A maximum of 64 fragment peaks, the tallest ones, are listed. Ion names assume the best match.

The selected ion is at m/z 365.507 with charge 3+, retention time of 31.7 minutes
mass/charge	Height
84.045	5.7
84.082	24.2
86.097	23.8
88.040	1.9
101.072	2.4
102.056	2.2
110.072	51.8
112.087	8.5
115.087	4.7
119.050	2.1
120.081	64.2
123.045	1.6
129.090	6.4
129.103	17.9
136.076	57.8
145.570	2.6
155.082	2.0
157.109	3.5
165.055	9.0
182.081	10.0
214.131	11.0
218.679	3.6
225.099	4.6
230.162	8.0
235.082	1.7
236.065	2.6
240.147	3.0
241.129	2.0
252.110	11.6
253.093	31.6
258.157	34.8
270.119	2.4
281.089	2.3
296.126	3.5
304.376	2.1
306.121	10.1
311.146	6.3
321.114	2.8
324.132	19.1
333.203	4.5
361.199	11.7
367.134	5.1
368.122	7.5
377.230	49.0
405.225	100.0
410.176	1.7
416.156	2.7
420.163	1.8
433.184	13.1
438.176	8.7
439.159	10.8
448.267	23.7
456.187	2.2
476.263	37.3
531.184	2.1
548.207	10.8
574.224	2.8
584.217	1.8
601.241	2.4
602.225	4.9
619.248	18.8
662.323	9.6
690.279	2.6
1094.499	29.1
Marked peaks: 182.08 y1 +Y, 296.13 y2 +N, 433.18 y3 +H, 548.21 y4 +D, 619.25 y5 +A, 690.28 y6 +A, 258.16 b2 +RT, 405.23 b3 +F, 476.26 b4 +A, 662.32 b6 +AD, 416.16 y3-NH3, 531.18 y4-NH3, 601.24 y5-H2O, 602.23 y5-NH3, 410.18 y7-H2O^2, 240.15 b2-H2O, 241.13 b2-NH3, 230.16 a2, 377.23 a3, 448.27 a4, 1094.50 prec, 225.10 int. DH-CO, 252.11 int. HN, 253.09 int. DH, 324.13 int. ADH, 367.13 int. DHN, 438.18 int. ADHN, 88.04 imm. D, 110.07 imm. H, 112.09 imm. R-NH3, 120.08 imm. F, 136.08 imm. Y
ID: RTFAADHNY (confident)
Elemental formula: C48H67N15O15 | Calculated mass: 1093.4941 Da | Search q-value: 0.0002 | Source protein: Erbin (ERBIN, Q96RT1) | Position in protein: 325-333 | Measured neutral mass: 1093.499 Da

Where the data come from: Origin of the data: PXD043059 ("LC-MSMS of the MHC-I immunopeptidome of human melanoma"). The sample under study is from Homo sapiens. The sample: extract: MHC class I immunoprecipitated peptides. The peptides were not produced by a protease digestion step. MS instrument: orbitrap.